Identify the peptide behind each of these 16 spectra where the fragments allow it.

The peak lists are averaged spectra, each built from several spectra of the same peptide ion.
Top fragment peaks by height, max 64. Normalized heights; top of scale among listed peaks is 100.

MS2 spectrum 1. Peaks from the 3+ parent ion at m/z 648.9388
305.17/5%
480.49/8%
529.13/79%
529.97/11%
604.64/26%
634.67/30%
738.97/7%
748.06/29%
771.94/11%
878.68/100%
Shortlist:
#1 (+42.01)-M(+15.99)DQEQTPHS(+79.97)PTRHSR: 0.40
#2 (+42.01)-M(+15.99)DQEQTPHSPTRHS(+79.97)R: 0.10
#3 (+42.01)-M(+15.99)DQEQTPHSPT(+79.97)RHSR: 0.05
#4 another sequence or form: 0.45
The site of the modification is ambiguous.
Explained peaks (top candidate):
mz,ion
878.68,y14(2+)
529.13,y8(2+)
748.06,y12-H2O(2+)
771.94,y13-H3PO4(2+)
480.49,y8-H3PO4(2+)
305.17,b2

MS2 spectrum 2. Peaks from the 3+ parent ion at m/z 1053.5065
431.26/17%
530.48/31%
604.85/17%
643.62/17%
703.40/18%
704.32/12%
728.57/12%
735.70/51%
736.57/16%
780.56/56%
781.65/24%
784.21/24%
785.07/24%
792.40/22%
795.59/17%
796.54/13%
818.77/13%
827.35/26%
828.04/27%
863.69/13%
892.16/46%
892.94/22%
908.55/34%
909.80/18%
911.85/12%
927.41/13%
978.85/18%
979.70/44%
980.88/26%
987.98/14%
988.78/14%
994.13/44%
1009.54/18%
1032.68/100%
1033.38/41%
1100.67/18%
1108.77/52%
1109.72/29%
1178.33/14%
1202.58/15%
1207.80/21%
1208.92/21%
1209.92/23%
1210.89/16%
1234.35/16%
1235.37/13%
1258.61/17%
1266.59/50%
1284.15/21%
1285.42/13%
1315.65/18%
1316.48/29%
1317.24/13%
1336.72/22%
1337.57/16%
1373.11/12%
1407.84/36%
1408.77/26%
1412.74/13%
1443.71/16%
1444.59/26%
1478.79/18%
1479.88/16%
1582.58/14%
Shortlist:
#1 (+42.01)-M(+15.99)ES(+79.97)NRGQGSIQQLLAAEVEAQHIVNAAR: 0.85
#2 (+42.01)-M(+15.99)ESNRGQGS(+79.97)IQQLLAAEVEAQHIVNAAR: 0.15
The site of the modification is ambiguous.
Explained peaks (top candidate):
mz,ion
780.56,y7
1108.77,y10
735.70,b13-H3PO4(2+)
1266.59,b23-H3PO4(2+)
892.16,y25(3+)
979.70,y9
1407.84,y13
908.55,y8
530.48,y5
1408.77,y13 iso1
980.88,y9 iso1
781.65,y7 iso1
1209.92,b22-H3PO4(2+)
1336.72,y12
1207.80,y11
1478.79,y14
1100.67,b10-H3PO4 or y21-H2O(2+)
643.62,y6
431.26,y4
1258.61,b22(2+)
1479.88,y14 iso1
1443.71,b27-H3PO4(2+)
1202.58,y23(2+)
1373.11,b25-H3PO4(2+)

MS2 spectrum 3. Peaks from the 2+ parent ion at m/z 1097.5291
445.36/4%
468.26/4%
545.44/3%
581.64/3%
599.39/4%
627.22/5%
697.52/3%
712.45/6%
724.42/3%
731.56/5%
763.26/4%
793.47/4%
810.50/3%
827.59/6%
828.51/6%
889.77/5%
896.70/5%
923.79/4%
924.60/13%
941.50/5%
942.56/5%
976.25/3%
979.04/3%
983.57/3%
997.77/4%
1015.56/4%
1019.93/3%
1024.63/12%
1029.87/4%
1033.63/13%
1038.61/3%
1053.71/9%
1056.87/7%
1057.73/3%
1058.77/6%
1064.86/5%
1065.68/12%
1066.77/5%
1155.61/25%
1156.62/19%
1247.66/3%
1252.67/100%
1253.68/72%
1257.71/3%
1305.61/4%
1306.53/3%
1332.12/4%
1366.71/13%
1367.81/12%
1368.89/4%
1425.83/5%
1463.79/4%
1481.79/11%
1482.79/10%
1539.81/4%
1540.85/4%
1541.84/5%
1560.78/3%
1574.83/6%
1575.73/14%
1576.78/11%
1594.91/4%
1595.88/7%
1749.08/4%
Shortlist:
#1 LEQDLIDN(+0.98)PPPTEADVEAAR: 0.98
Explained peaks:
mz,ion
1252.67,y12
1253.68,y12 iso1
1155.61,y11
1156.62,y11 iso1
924.60,b8-H2O
1595.88,y15
1058.77,y10
827.59,b7
712.45,b6
731.56,y7
599.39,b5
1463.79,b13
468.26,b4-H2O
1749.08,b16
810.50,b7-NH3
545.44,y5

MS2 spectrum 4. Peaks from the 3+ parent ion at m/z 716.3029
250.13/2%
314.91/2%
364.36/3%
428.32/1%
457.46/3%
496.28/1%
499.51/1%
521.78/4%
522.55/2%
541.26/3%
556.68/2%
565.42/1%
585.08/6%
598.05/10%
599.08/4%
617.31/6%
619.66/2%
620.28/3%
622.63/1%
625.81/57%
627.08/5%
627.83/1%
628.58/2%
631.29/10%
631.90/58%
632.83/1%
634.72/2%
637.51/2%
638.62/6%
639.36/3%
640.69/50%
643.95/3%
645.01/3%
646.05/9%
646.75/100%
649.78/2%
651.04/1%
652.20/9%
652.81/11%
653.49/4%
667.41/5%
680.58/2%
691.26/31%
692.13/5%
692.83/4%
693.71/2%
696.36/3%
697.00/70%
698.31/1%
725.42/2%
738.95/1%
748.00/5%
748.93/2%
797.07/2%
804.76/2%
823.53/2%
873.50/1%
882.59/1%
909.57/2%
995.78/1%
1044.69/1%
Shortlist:
#1 (+42.01)-KQELS(+79.97)DTS(+79.97)EGEVEARPK(+42.01): 0.30
#2 (+42.01)-KQELSDT(+79.97)S(+79.97)EGEVEARPK(+42.01): 0.20
#3 (+42.01)-KQELS(+79.97)DT(+79.97)SEGEVEARPK(+42.01): 0.15
#4 (+42.01)-K(+42.01)QELSDT(+79.97)S(+79.97)EGEVEARPK: 0.15
#5 another sequence or form: 0.20
The site of the modification is ambiguous.
Explained peaks (top candidate):
mz,ion
691.26,b5-NH3
692.13,b5-NH3 iso1
639.36,b10(2+)
541.26,b4

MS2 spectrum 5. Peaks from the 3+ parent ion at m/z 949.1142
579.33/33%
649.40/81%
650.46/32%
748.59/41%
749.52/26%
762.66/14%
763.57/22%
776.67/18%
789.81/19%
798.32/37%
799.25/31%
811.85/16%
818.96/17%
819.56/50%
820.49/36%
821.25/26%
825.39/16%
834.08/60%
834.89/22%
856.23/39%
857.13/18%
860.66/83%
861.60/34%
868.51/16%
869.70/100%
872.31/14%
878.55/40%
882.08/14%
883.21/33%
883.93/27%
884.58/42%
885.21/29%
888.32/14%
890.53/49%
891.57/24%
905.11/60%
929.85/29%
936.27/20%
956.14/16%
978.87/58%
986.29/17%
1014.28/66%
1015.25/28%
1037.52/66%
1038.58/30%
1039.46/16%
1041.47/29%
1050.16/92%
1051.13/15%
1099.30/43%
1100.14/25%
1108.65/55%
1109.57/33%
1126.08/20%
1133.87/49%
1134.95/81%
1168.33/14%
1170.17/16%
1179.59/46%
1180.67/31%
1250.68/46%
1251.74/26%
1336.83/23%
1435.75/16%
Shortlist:
#1 (+28.03)-K(+28.03)RS(+79.97)APTT(+79.97)PINQNAAAAFAAVSEEER: 0.55
#2 (+28.03)-K(+28.03)RSAPT(+79.97)T(+79.97)PINQNAAAAFAAVSEEER: 0.40
#3 (+28.03)-K(+28.03)RS(+79.97)APT(+79.97)TPINQNAAAAFAAVSEEER: 0.05
The site of the modification is ambiguous.
Explained peaks (top candidate):
mz,ion
869.70,b15(2+)
649.40,y5
1037.52,y9
1014.28,b18(2+)
905.11,b16(2+)
834.08,b14(2+)
978.87,b17(2+)
1108.65,y10
819.56,y7
890.53,y8
1179.59,y11
1250.68,y12
1099.30,b20(2+)
748.59,y6
856.23,b16-H3PO4(2+)
798.32,b13(2+)
1109.57,y10 iso1
579.33,b4
650.46,y5 iso1
1180.67,y11 iso1
1038.58,y9 iso1
929.85,b17-H3PO4(2+)
1251.74,y12 iso1
891.57,y8 iso1
986.29,y19-H3PO4(2+)
1435.75,y14

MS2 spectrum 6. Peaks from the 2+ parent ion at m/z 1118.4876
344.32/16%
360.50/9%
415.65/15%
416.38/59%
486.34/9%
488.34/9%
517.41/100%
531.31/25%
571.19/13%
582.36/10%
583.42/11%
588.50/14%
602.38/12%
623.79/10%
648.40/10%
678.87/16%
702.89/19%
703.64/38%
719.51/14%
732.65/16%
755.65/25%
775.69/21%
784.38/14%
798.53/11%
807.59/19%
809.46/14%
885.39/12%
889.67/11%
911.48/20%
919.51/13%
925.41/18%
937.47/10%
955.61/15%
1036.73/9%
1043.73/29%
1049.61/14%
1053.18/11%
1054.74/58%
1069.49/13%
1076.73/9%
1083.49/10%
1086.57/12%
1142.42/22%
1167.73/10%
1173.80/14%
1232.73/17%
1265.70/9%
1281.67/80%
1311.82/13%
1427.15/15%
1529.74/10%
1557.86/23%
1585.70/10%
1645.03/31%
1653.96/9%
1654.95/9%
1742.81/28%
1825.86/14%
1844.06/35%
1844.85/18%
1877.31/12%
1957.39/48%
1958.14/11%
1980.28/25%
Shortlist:
#1 M(+15.99)GGTTQYTVNNQM(+15.99)VNATLM(+15.99)N: 0.90
Explained peaks:
mz,ion
1281.67,y11
1844.06,b17
1645.03,y14
1742.81,b16
755.65,b7
1557.86,b14
925.41,y8
955.61,b9
1825.86,b17-H2O
1311.82,b12
1069.49,b10
1167.73,y10
937.47,b9-H2O
1654.95,b15-H2O iso1
1653.96,b15-H2O

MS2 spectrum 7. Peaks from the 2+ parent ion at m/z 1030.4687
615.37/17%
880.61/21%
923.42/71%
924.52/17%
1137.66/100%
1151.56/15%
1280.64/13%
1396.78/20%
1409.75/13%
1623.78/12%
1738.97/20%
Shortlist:
#1 LQPVNVEEEVGDSGGVESSE: 0.90
Explained peaks:
mz,ion
1137.66,b10
923.42,y10
1396.78,b13
1738.97,b17
924.52,y10 iso1
1151.56,y12
1409.75,y14
1280.64,y13

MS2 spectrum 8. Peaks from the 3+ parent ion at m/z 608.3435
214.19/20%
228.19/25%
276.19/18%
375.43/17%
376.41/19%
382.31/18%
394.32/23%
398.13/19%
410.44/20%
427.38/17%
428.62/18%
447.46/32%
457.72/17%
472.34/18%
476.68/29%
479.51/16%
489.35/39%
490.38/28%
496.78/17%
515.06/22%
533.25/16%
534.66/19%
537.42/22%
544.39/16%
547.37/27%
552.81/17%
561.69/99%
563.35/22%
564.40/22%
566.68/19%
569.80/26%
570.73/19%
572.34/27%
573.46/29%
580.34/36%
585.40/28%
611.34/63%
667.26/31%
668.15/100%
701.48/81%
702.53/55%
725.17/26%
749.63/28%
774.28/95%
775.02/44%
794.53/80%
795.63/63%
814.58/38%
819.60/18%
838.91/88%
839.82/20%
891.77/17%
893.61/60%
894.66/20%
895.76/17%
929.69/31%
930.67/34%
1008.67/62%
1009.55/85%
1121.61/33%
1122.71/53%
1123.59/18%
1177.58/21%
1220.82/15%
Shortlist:
#1 VPTPN(+0.98)VSVVDLVINVEK: 0.99
Explained peaks:
mz,ion
668.15,b13(2+)
561.69,b11(2+)
774.28,b15(2+)
838.91,b16(2+)
1009.55,b10
701.48,y6
611.34,b12(2+)
1122.71,b11
489.35,y4
814.58,y7
929.69,y8
585.40,y5-NH3
725.17,b14(2+)
515.06,y9(2+)
1123.59,b11 iso1
276.19,y2
472.34,y4-NH3
375.43,y3

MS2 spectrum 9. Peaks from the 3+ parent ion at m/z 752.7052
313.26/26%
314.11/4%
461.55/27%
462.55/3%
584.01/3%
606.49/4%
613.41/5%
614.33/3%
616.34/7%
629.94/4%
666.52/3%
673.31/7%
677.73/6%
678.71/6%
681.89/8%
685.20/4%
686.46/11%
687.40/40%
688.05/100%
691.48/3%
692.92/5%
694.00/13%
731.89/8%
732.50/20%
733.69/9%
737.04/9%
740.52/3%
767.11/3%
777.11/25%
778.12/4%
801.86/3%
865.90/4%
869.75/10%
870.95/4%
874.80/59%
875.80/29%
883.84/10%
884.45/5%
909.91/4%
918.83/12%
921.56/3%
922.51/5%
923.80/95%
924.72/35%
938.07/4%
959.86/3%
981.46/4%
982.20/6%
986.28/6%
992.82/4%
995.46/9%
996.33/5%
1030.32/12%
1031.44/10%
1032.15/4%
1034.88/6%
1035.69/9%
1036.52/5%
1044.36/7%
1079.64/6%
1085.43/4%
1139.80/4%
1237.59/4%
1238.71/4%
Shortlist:
#1 (+28.03)-ASGS(+79.97)PPVPVMHS(+79.97)PPRPVTVK(+28.03): 0.70
#2 (+28.03)-AS(+79.97)GSPPVPVMHS(+79.97)PPRPVTVK(+28.03): 0.15
The site of the modification is ambiguous.
Explained peaks (top candidate):
mz,ion
923.80,y16(2+)
874.80,y15(2+) or y16-H3PO4(2+)
687.40,y19-H3PO4(3+)
461.55,y8(2+)
313.26,b4-H3PO4
777.11,y13(2+)
1030.32,y19-H3PO4(2+)
1035.69,y18(2+)
613.41,y10(2+)
992.82,b19-H3PO4(2+)
1237.59,b12-H3PO4
629.94,y11-H3PO4(2+)
921.56,y8

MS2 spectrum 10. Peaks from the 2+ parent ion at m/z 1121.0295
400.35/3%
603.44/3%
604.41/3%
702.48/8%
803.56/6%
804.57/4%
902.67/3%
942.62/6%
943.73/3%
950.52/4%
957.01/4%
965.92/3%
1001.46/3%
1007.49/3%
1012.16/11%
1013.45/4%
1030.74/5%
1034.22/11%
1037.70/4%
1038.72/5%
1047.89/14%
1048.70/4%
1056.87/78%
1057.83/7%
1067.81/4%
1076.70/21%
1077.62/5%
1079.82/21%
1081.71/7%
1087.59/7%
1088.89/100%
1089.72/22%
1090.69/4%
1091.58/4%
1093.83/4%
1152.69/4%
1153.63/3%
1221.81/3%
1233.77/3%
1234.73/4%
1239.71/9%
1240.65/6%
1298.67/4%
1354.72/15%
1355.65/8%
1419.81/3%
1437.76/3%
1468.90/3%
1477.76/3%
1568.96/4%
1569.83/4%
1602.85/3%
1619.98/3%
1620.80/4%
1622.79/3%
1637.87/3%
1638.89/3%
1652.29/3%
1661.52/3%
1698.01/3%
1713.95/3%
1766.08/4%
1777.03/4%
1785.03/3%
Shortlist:
#1 VDEISQTIDSDSFTVQN(+0.98)SVR: 0.70
#2 VDEISQTIDSDSFTVQ(+0.98)NSVR: 0.20
#3 VDEISQ(+0.98)TIDSDSFTVQNSVR: 0.05
The site of the modification is ambiguous.
Explained peaks (top candidate):
mz,ion
1088.89,b10
1089.72,b10 iso1
1038.72,y9
1766.08,b16
1620.80,b15-NH3
1437.76,b13
1468.90,y13
1619.98,b15-H2O
1001.46,b9
1785.03,y16
1698.01,y15
1638.89,b15 iso1
1419.81,b13-H2O
1637.87,b15

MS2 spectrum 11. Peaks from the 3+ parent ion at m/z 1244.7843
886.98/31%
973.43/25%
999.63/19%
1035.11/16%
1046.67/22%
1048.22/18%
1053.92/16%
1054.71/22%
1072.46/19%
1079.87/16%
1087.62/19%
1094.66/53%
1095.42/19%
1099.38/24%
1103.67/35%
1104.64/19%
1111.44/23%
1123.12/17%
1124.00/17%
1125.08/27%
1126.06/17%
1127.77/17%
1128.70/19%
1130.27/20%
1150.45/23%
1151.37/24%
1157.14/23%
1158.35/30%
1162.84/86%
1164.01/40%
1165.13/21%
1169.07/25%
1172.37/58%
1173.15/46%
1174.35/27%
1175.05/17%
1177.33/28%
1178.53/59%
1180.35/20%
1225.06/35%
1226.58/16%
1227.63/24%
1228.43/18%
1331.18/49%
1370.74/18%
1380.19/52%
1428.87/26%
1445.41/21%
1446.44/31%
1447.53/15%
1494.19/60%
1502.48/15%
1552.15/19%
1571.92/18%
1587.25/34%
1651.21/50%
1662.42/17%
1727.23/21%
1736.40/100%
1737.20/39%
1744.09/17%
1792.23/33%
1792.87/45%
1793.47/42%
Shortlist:
#1 (+28.03)-LDN(+0.98)EEMS(+79.97)GDEDS(+79.97)GDEEEDTGMGEVDLDAGAGIIE: 0.45
#2 (+28.03)-LDN(+0.98)EEMS(+79.97)GDEDSGDEEEDT(+79.97)GMGEVDLDAGAGIIE: 0.10
#3 another sequence or form: 0.45
The site of the modification is ambiguous.
Explained peaks (top candidate):
mz,ion
1736.40,b32(2+)
1172.37,b20(2+)
1380.19,b24(2+)
1331.18,b23(2+)
1793.47,b33(2+)
1446.44,y15
973.43,y10
1445.41,b26-H3PO4(2+)
1072.46,y11
1552.15,b27(2+)
1744.09,b33-H3PO4(2+)
1447.53,y15 iso1

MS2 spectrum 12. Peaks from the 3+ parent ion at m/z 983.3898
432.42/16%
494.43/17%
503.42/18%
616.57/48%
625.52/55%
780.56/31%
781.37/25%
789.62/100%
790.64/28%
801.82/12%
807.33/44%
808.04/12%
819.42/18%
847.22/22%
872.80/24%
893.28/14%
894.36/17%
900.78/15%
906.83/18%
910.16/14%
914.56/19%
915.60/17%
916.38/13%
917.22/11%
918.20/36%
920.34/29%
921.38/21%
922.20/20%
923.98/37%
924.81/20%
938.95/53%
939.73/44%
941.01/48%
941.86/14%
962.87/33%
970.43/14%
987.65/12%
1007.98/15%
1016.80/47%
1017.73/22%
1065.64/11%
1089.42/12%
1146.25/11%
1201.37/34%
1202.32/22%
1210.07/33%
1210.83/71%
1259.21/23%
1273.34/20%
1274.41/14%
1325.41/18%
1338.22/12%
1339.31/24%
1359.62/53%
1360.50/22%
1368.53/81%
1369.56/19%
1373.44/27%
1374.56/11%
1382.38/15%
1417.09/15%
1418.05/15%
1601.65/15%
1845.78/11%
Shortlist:
#1 (+28.03)-SSGGDEEEGNVSDRGDEDEEEEAS(+79.97)RK(+28.03): 0.55
#2 (+28.03)-SSGGDEEEGNVS(+79.97)DRGDEDEEEEASRK(+28.03): 0.30
The site of the modification is ambiguous.
Explained peaks (top candidate):
mz,ion
616.57,y10-H3PO4(2+)
1016.80,y18-H3PO4(2+)
807.33,y21-H3PO4(3+)
1210.07,y21-H3PO4(2+)
780.56,y13-H3PO4(2+)
1373.44,y24(2+)
1259.21,y21(2+)
819.42,b8
494.43,y8-H3PO4(2+)
1601.65,b16-H2O
1417.09,y25(2+)
1089.42,b11
1845.78,b18-H2O
1065.64,y18(2+)

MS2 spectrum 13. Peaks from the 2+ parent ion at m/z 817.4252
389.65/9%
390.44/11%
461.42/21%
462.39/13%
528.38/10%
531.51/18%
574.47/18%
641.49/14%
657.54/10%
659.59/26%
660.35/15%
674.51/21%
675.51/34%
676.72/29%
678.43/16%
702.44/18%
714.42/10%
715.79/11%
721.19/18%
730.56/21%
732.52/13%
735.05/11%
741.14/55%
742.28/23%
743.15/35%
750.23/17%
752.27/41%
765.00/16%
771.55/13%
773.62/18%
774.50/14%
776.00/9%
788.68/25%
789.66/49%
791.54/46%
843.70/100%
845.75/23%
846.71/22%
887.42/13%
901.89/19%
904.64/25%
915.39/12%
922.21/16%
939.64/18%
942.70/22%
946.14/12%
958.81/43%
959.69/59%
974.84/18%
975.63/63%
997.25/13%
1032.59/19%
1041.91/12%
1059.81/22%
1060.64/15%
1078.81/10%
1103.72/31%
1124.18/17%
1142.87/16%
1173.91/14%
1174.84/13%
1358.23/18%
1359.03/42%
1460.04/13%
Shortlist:
#1 (+42.01)-AFEALTGIN(+0.98)GDLITR: 0.99
Explained peaks:
mz,ion
959.69,y9
789.66,y7
1359.03,b13
752.27,y14-H2O(2+)
675.51,b6
845.75,b8
942.70,b9-H2O or y9-NH3
674.51,y6
461.42,b4
574.47,b5
1173.91,y11
1460.04,b14
732.52,b7
771.55,y7-H2O
390.44,b3
714.42,b7-H2O
657.54,b6-H2O or y6-NH3
389.65,y3

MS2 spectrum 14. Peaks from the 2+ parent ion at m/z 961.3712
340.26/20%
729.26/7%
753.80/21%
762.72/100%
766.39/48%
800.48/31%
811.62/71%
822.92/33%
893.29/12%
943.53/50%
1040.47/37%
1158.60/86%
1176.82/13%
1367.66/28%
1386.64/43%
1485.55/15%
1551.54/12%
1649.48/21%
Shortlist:
#1 (+28.03)-SSHVES(+79.97)EEESES(+79.97)ELK(+28.03): 0.20
#2 (+28.03)-SSHVES(+79.97)EEES(+79.97)ESELK(+28.03): 0.15
#3 (+28.03)-S(+79.97)SHVESEEESES(+79.97)ELK(+28.03): 0.10
#4 (+28.03)-SS(+79.97)HVESEEESES(+79.97)ELK(+28.03): 0.10
#5 another sequence or form: 0.45
The site of the modification is ambiguous.
Explained peaks (top candidate):
mz,ion
811.62,y13-H3PO4(2+)
766.39,b7-H3PO4
800.48,y6
1649.48,b14-H3PO4
340.26,b3

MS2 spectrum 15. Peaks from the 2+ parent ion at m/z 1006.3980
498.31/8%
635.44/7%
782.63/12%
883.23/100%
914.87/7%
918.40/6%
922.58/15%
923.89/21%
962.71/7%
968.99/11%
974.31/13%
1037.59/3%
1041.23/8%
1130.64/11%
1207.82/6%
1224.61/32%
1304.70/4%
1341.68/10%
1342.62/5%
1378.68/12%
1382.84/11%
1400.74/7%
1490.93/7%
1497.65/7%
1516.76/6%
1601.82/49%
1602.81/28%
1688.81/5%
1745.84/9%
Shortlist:
#1 DNPGLDDDDDSAELESGTF: 0.90
Explained peaks:
mz,ion
1601.82,b15
1602.81,b15 iso1
922.58,y9-H2O
782.63,y7
1382.84,y13-H2O
1341.68,b13-H2O
1745.84,b17
1400.74,y13
1497.65,y14-H2O
635.44,y6-H2O
1688.81,b16
1037.59,y10-H2O

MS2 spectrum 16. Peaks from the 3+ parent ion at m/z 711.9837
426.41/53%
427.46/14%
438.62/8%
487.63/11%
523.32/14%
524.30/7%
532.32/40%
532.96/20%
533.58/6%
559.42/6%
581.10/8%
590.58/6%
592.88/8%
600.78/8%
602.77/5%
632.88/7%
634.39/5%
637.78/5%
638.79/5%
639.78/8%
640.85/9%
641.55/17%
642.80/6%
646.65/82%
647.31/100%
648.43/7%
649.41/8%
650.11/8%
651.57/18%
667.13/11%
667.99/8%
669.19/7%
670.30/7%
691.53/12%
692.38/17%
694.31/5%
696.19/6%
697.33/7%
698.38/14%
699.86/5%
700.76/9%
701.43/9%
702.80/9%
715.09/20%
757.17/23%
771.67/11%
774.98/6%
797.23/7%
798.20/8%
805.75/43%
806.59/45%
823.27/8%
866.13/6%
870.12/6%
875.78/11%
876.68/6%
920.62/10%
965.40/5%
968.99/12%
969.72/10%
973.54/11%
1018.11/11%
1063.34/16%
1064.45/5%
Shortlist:
#1 (+28.03)-ASEQNQHGNS(+79.97)PAVLS(+79.97)PPGK(+28.03): 0.55
#2 (+28.03)-AS(+79.97)EQNQHGNSPAVLS(+79.97)PPGK(+28.03): 0.40
The site of the modification is ambiguous.
Explained peaks (top candidate):
mz,ion
646.65,y18-H3PO4(3+)
426.41,y4
805.75,y7
532.32,b10-H3PO4(2+)
715.09,b13(2+)
427.46,y4 iso1
487.63,y9(2+)
973.54,y9
771.67,b14(2+)
1018.11,y18(2+)
581.10,b11-H3PO4(2+)
797.23,y15-H3PO4(2+)

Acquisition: Organism of origin: Arabidopsis thaliana. Fragment ions were generated by CID. Low-resolution MS/MS; allow 0.5 m/z on fragment masses.